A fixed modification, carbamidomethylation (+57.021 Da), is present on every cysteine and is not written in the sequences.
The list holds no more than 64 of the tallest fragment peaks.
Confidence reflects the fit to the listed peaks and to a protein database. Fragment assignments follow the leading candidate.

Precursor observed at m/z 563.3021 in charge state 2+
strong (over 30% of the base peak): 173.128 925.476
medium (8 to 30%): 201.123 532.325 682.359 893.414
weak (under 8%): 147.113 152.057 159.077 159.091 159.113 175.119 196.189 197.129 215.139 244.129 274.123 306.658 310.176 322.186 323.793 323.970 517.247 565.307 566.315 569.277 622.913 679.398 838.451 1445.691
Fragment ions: {"147.113": "y1", "173.128": "a2", "201.123": "b2", "244.129": "int(SGV)", "274.123": "int(LC)", "310.176": "y2", "569.277": "y4", "682.359": "y5", "838.451": "y7", "925.476": "y8"}
Likeliest peptide: SLSGVLCVYK
Match probability: 99%
Modifications: only the fixed ones
Formula: C50H84N12O15S
Monoisotopic mass: 1124.5900 Da
Matched intensity: 74%
Protein match: TruB_N domain-containing protein (CELE_Y43B11AR.3, Q9N3X3)
Precursor neutral mass: 1124.590 Da

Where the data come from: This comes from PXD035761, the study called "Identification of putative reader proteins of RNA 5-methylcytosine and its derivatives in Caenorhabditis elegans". Biological source: Caenorhabditis elegans. Conditions of this sample: material: whole worm lysate, RNA bait pulldown; time: gravid adult; medium: NGM plates with E. coli HB101. enzyme=trypsin. Data acquired on Q Exactive. Where isotope peaks gave a fragment's charge, it was converted to its singly charged m/z.